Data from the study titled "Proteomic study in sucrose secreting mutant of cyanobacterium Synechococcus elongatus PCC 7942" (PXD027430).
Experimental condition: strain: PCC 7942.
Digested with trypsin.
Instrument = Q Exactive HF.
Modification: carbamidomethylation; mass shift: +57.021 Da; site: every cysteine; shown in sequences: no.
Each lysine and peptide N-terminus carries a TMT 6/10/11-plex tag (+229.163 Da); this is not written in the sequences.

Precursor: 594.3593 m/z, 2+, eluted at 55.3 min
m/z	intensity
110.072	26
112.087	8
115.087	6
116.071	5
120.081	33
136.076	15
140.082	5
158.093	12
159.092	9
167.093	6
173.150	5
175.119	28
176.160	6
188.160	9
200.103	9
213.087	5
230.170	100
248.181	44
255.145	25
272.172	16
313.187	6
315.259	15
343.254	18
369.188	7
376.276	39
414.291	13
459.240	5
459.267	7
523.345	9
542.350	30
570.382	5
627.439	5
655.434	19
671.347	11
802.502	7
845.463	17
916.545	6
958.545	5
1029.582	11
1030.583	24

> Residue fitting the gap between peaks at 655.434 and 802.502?
The gap is 147.068, which matches phenylalanine (F), residue mass 147.068.

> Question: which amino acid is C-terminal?
Arginine [R].

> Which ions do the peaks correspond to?
y1+ = 175.12; y2+ = 272.17; y7+ = 845.46; b1+ = 343.25; b2+ = 414.29; b3+ = 542.35; b4+ = 655.43; b5+ = 802.50; b6+ = 916.55; y1-NH3+ = 158.09; y2-NH3+ = 255.15; y3-NH3+ = 369.19; a1+ = 315.26; a4+ = 627.44; int AQI = 313.19; Imm-R-NH3 = 112.09; Imm-F = 120.08; whole tag = 230.17

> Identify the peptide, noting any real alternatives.
IAQIFNPR, very strong, 99%

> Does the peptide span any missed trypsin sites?
No missed cleavages.